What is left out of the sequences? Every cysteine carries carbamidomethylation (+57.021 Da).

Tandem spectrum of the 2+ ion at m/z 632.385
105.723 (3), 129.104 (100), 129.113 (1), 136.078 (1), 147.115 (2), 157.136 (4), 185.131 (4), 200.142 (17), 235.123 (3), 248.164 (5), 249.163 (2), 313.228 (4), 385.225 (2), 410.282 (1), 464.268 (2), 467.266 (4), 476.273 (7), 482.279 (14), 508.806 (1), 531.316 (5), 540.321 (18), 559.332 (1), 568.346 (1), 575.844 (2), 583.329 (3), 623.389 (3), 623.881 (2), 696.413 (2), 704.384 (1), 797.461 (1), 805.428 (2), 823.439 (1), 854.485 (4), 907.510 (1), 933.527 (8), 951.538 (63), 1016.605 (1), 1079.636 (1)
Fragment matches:
y1 +K	147.12
y2 +T	248.16
y3 +H	385.23
y4 +P	482.28
y5 +T	583.33
y6 +I	696.41
y7 +T	797.46
y8 +G	854.49
y9 +P	951.54
y9^2+	476.27
y10 +K	1079.64
y10^2+	540.32
y11^2+ +A	575.84
b2 +LA	185.13
b3 +K	313.23
b4 +P	410.28
b10	1016.61
b10^2+	508.81
b11^2+ +T	559.33
y1-18	129.10
y4-18	464.27
y9-18	933.53
y9-18^2+	467.27
y10-18^2+	531.32
a2	157.14
internal-AK	200.14
internal-PH	235.12
Match: LAKPGTITPHTK
Confidence in the match: almost certain, 99%
PTMs: none
Chemical formula: C57H98N16O16
Monoisotopic mass: 1262.7347 Da
Bonds covered: 11 of 11
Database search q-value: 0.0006
Species: Carnobacterium maltaromaticum
Peptide ends: one end was not made by the enzyme
Order taken from the database: none

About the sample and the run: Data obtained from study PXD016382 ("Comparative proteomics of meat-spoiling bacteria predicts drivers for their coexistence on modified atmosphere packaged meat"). Sample details: material: bacterial cells; medium: meat simulation medium; time: exponential growth phase. The protease used was trypsin. Acquisition details: instrument Q Exactive HF-X, fragmentation HCD.